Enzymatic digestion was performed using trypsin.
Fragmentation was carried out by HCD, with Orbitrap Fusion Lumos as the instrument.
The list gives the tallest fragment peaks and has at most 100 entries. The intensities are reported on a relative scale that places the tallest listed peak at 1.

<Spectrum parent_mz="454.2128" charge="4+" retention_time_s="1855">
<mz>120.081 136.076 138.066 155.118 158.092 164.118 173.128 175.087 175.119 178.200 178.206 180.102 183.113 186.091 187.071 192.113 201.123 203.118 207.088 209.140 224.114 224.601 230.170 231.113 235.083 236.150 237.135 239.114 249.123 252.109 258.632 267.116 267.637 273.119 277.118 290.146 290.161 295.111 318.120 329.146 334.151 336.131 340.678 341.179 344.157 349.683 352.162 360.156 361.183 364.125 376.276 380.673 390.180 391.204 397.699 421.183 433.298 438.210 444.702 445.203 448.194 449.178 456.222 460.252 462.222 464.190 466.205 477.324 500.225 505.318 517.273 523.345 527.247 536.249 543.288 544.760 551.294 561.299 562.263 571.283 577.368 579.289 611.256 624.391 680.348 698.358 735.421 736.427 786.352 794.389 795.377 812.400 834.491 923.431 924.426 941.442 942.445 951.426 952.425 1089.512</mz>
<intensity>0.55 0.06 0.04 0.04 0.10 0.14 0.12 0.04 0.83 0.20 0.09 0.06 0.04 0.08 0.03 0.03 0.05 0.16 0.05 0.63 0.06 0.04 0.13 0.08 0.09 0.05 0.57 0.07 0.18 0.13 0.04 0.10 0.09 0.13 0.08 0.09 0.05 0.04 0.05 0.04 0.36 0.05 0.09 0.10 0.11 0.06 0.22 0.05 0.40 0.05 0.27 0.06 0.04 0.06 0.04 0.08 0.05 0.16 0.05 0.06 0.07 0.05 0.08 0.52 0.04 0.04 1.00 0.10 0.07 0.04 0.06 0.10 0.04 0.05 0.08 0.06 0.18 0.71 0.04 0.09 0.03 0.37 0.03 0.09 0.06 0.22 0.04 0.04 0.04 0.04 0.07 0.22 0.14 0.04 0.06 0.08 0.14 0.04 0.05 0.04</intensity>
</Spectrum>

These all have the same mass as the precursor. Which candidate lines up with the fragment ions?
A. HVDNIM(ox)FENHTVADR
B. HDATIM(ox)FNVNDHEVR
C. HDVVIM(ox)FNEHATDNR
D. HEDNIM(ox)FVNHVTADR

HVDNIM(ox)FENHTVADR, candidate A. Matched b and y ions per candidate: 14 for A, 2 for B, 2 for C and 8 for D.

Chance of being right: 0.99
Peak assignments:
ion	m/z
F immonium	120.081
y1-NH3	158.092
int(TV-CO)	173.128
y1	175.119
int(TV-H2O)	183.113
int(AD)	187.071
int(TV)	201.123
a2	209.140
int(NH-CO)	224.114
b4-H2O 2+	224.601
b2	237.135
int(HT)	239.114
int(FE-CO)	249.123
int(NH)	252.109
int(M(ox)F-CO)	267.116
y2-NH3	273.119
int(FE)	277.118
y2	290.146
int(M(ox)F)	295.111
int(VDN)	329.146
b3-H2O	334.151
y6-H2O 2+	340.678
y3-NH3	344.157
y6 2+	349.683
b3	352.162
y3	361.183
y7-H2O 2+	397.699
a4	438.210
b4-H2O	448.194
b4-NH3	449.178
y4	460.252
y8-H2O 2+	462.222
b4	466.205
y9-NH3 2+	536.249
y5-H2O	543.288
y9 2+	544.760
a5	551.294
y5	561.299
b5-NH3	562.263
b5	579.289
y6-H2O	680.348
y6	698.358
y7-H2O	794.389
y7-NH3	795.377
y7	812.400
y8-H2O	923.431
y8	941.442